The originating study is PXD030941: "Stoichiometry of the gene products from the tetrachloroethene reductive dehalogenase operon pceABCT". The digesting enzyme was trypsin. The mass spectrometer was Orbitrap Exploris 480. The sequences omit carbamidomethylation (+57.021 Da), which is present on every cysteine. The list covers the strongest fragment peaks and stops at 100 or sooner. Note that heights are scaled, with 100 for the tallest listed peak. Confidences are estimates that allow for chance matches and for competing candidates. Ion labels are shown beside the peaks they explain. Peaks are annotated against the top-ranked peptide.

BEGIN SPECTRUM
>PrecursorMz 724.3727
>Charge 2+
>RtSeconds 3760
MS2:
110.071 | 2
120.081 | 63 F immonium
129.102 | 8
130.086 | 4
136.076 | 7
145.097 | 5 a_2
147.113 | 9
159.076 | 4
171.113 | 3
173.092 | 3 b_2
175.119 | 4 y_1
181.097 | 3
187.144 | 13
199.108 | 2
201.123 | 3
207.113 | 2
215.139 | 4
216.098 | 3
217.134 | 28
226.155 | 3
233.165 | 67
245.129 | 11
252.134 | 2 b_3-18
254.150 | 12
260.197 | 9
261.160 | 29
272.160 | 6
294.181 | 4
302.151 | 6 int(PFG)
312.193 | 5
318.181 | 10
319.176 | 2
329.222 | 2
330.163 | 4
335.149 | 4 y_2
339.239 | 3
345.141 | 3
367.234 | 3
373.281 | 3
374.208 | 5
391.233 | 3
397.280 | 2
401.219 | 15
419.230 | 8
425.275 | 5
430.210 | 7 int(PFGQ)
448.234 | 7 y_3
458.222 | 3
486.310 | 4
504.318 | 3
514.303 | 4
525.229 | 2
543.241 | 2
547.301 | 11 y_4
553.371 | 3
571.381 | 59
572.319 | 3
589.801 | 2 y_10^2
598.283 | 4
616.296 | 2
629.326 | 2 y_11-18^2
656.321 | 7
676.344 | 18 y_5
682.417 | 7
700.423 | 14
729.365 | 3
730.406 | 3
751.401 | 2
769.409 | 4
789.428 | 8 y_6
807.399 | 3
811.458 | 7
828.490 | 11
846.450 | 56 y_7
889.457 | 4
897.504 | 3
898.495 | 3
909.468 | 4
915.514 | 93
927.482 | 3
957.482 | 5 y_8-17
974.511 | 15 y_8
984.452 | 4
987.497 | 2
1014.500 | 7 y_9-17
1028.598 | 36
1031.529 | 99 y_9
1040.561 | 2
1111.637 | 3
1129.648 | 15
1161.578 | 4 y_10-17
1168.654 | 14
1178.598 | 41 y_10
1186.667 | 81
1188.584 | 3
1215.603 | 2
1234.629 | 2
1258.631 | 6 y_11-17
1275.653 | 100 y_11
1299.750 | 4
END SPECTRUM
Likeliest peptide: ATPFGQGLEVICR
Match confidence: very high
Formula: C63H102N18O19S; Calculated monoisotopic mass: 1446.7289 Da; Error: +1.3 ppm; Backbone bonds with an ion: 11 of 12; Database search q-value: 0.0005; Observed mass: 1446.731 Da; Stretches of unproven order: A1-T2
Likely co-fragmented peptide: FLGTISQEPTILK, 2+, precursor 723.91. Ions: y_1 147.113, y_2 260.197, b_2 261.160, b_3 318.181, y_3 373.281, b_4 419.230, y_5 571.381, y_6 700.423, y_8 915.514, y_9 1028.598, y_10 1129.648, y_11 1186.667, y_12 1299.750